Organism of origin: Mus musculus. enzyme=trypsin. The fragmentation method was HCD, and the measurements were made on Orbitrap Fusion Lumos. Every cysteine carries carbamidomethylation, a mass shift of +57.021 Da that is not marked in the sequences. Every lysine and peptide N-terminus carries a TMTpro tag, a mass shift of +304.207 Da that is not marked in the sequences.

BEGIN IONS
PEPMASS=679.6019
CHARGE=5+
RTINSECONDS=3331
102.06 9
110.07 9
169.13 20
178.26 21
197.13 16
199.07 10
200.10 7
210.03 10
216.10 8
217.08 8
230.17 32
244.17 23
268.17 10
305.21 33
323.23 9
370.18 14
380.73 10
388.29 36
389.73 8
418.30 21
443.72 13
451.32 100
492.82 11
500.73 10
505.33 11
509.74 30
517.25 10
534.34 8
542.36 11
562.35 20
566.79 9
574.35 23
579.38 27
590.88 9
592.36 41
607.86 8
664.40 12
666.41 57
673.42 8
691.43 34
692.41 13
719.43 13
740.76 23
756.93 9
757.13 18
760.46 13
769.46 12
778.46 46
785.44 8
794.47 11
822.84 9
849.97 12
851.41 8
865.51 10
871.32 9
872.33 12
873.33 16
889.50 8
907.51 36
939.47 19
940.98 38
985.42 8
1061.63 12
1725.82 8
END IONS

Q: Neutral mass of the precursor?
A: 3392.973 Da, from (m/z − 1.00728) × 5.

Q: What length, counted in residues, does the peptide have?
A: It has 20 residues.

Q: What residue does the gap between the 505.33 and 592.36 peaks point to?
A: They sit 87.03 apart, and that matches serine (S) (residue mass 87.03).

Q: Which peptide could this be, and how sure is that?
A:
1. ISSVSEVM[+15.9949]KDSKLPVAQSQK (firm)

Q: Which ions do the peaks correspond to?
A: 451.32 (y1); 579.38 (y2); 666.41 (y3); 794.47 (y4); 865.51 (y5); 1061.63 (y7); 418.30 (b1); 505.33 (b2); 592.36 (b3); 691.43 (b4); 778.46 (b5); 907.51 (b6); 740.76 (b12^3); 562.35 (y2-NH3); 574.35 (b3-H2O); 673.42 (b4-H2O); 760.46 (b5-H2O); 889.50 (b6-H2O); 169.13 (int(PV-CO)); 197.13 (int(PV)); 199.07 (int(SE-H2O)); 200.10 (int(AQ)); 216.10 (int(QS)); 217.08 (int(SE)); 268.17 (int(PVA)); 102.06 (imm(E)); 305.21 (whole tag)

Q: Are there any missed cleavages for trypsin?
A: 2, namely after K9 and K12.

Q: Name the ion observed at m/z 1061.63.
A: The signal at m/z 1061.63 is annotated y7: the last 7 residues (PVAQSQK), charge 1+.